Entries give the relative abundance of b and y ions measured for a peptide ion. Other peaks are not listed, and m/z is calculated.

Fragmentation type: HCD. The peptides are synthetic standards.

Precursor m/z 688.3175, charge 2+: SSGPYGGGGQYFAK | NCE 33
• 147.113  16 y1
• 175.071  2 b2
• 218.150  17 y2
• 329.146  5 b4
• 365.218  17 y3
• 524.248  3 y10 2+
• 528.282  11 y4
• 572.775  16 y11 2+
• 601.285  3 y12 2+
• 713.362  6 y6
• 770.383  12 y7
• 827.405  28 y8
• 884.426  100 y9
• 1047.489  41 y10
• 1144.542  7 y11

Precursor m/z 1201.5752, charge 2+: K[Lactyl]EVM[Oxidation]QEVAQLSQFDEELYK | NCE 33
• 147.113  29 y1
• 310.176  54 y2
• 330.166  100 b2
• 423.260  19 y3
• 429.234  99 b3
• 552.303  26 y4
• 576.270  31 b4
• 681.345  44 y5
• 704.328  22 b5
• 796.372  26 y6
• 833.371  25 b6
• 932.439  15 b7
• 943.441  33 y7
• 1158.531  58 y9
• 1271.615  34 y10
• 1470.711  34 y12
• 1569.780  16 y13

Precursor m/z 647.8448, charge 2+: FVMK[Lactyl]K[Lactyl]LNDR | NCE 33
• 175.119  53 y1
• 247.144  35 b2
• 404.189  12 y3
• 459.256  10 y6 2+
• 517.273  22 y4
• 524.776  8 y7 2+
• 717.389  52 y5
• 917.505  48 y6
• 1048.546  100 y7

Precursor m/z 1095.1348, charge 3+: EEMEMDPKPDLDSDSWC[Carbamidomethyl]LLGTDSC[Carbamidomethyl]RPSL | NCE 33
• 259.092  12 b2
• 316.187  9 y3
• 472.288  4 y4
• 519.176  4 b4
• 650.216  4 b5
• 719.350  34 y6
• 765.243  5 b6
• 834.377  22 y7
• 935.425  16 y8
• 992.447  100 y9
• 1105.531  43 y10
• 1218.615  17 y11
• 1378.645  10 y12

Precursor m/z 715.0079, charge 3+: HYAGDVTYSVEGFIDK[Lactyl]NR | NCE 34
• 175.119  22 y1
• 289.162  11 y2
• 301.130  23 b2
• 359.198  4 y5 2+
• 372.167  3 b3
• 372.669  11 b7 2+
• 429.188  2 b4
• 489.278  42 y3
• 497.717  4 b9 2+
• 544.215  20 b5
• 604.305  59 y4
• 643.283  45 b6
• 717.389  43 y5
• 744.331  42 b7
• 800.404  2 y13 2+
• 864.457  23 y6
• 907.394  16 b8
• 921.479  100 y7
• 994.427  20 b9
• 1050.521  61 y8
• 1093.495  4 b10
• 1149.590  13 y9
• 1222.537  2 b11
• 1236.622  11 y10
• 1279.559  8 b12
• 1399.685  3 y11
• 1426.627  3 b13

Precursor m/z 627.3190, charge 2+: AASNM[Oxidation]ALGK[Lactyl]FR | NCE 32
• 143.081  27 b2
• 175.119  100 y1
• 230.114  7 b3
• 322.187  21 y2
• 344.156  4 b4
• 491.192  4 b5
• 556.282  3 y9 2+
• 562.229  12 b6
• 579.325  69 y4
• 675.313  5 b7
• 692.409  65 y5
• 763.446  71 y6
• 910.482  5 y7
• 1111.556  15 y9

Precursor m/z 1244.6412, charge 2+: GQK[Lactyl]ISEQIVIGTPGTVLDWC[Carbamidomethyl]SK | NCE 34
• 147.113  7 y1
• 186.087  10 b2
• 234.145  10 y2
• 386.203  100 b3
• 499.287  19 b4
• 586.320  6 b5
• 843.421  9 b7
• 956.505  13 b8
• 1055.573  8 b9
• 1320.625  7 y12

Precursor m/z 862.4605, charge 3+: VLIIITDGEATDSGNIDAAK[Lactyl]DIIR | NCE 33
• 175.119  53 y1
• 213.160  57 b2
• 288.203  16 y2
• 326.244  57 b3
• 401.287  11 y3
• 439.328  27 b4
• 516.314  23 y4
• 552.412  11 b5
• 716.430  22 y5
• 787.467  32 y6
• 858.504  35 y7
• 973.531  100 y8
• 1086.615  15 y9
• 1257.680  9 y11
• 1459.739  10 y13

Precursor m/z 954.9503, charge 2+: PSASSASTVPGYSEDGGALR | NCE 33
• 175.119  12 y1
• 185.092  4 b2
• 256.129  7 b3
• 343.161  8 b4
• 430.193  4 b5
• 473.283  26 y5
• 501.230  3 b6
• 588.262  3 b7
• 588.310  4 y6
• 788.378  3 b9
• 804.385  5 y8
• 1024.469  6 y10
• 1105.516  3 b12
• 1121.522  100 y11
• 1220.591  13 y12
• 1321.638  9 y13
• 1408.670  10 y14
• 1479.707  7 y15
• 1566.740  3 y16
• 1653.771  3 y17